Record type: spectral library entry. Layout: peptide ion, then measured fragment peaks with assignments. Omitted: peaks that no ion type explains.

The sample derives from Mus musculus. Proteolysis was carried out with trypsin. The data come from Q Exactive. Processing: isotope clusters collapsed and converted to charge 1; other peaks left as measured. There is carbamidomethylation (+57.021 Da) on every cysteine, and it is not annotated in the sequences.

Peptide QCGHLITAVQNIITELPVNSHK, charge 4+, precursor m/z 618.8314
110.07 <10> immonium H | 129.10 <13> y1-H2O | 147.11 <7> y1 | 187.14 <30> int. IT-CO | 197.13 <14> int. PV | 200.14 <12> int. VQ-CO |
215.14 <15> int. IT | 225.10 <8> int. SH | 228.13 <17> int. VQ | 231.10 <13> int. TE | 243.11 <22> int. QN | 284.17 <10> y2 |
311.17 <8> int. PVN | 371.20 <8> y3 | 466.15 <9> b4-NH3 | 483.18 <7> b4 | 485.25 <16> y4 | 535.26 <11> int. PVNSH |
554.78 <19> b10(2+) | 579.24 <10> b5-NH3 | 584.32 <8> y5 | 596.26 <12> b5 | 602.80 <9> b11-H2O(2+) | 664.34 <8> y6-NH3 |
681.37 <100> y6 | 692.31 <8> b6-NH3 | 709.35 <12> b6 | 792.38 <16> b7-H2O | 794.45 <20> y7 | 863.42 <29> b8-H2O |
864.40 <16> b8-NH3 | 881.43 <53> b8 | 923.49 <15> y8 | 952.51 <7> a9 | 980.50 <38> b9 | 1024.54 <55> y9 |
1090.55 <16> b10-H2O | 1108.56 <7> b10 | 1137.63 <22> y10 | 1205.58 <18> b11-NH3 | 1222.60 <36> b11 | 1318.67 <8> b12-NH3
Posterior probability: 99%

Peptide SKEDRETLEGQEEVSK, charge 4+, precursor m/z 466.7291
129.10 <100> y1-H2O | 130.09 <15> y1-NH3 | 147.11 <27> y1 | 198.12 <4> b2-H2O | 216.13 <14> b2 | 234.14 <36> y2 |
333.21 <15> y3 | 444.24 <6> y4-H2O | 462.26 <12> y4 | 471.24 <7> b8-H2O(2+) | 480.24 <11> b8(2+) | 544.76 <6> b9(2+) |
591.30 <19> y5 | 818.40 <5> a7 | 828.38 <5> b7-H2O | 846.39 <16> b7 | 1127.53 <6> b10-H2O
Posterior probability: 99%